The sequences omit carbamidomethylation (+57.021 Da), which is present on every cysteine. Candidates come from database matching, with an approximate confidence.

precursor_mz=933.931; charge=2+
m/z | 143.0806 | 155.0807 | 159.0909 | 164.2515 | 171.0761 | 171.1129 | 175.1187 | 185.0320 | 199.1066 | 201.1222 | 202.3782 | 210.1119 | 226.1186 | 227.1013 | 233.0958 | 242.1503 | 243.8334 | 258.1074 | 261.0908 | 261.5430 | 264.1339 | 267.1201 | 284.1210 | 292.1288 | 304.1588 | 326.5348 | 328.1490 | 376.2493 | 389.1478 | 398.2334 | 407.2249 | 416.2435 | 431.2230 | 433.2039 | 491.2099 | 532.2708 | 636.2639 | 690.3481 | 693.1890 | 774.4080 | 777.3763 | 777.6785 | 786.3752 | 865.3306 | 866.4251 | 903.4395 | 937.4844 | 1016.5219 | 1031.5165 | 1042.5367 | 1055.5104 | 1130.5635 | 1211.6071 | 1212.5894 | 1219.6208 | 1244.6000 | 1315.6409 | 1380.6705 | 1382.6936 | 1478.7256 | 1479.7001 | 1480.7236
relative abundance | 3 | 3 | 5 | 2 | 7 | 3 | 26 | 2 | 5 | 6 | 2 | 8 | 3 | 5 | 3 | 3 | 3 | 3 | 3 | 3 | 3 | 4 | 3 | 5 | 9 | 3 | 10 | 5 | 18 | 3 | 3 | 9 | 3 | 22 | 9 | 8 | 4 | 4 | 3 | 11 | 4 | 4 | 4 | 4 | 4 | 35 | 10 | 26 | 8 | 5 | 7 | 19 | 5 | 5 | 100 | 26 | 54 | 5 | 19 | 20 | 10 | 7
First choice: MEQYANNLEELVEER - high
Formula: C78H123N21O30S
Explained intensity: 47%
Organism: Homo sapiens
Order taken from the database: M1-E2, E10-L11
Fragment matches:
ion	m/z
y1	175.12
y2	304.16
y3	433.20
y4	532.27
y6	774.41
y7	903.44
y8	1016.52
y9	1130.56
y10	1244.60
y11	1315.64
y12	1478.73
b2	261.09
b3	389.15
a2	233.10
internal EQ	258.11
internal QY-CO	264.13
internal QY	292.13

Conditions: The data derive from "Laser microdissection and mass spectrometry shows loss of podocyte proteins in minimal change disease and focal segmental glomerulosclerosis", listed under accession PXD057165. The sample originates from Homo sapiens. Sample conditions: material: kidney glomeruli (laser-microdissected, FFPE biopsy); clinical group: membranous nephropathy. Peptides were produced with trypsin as the protease. Measured on Q Exactive.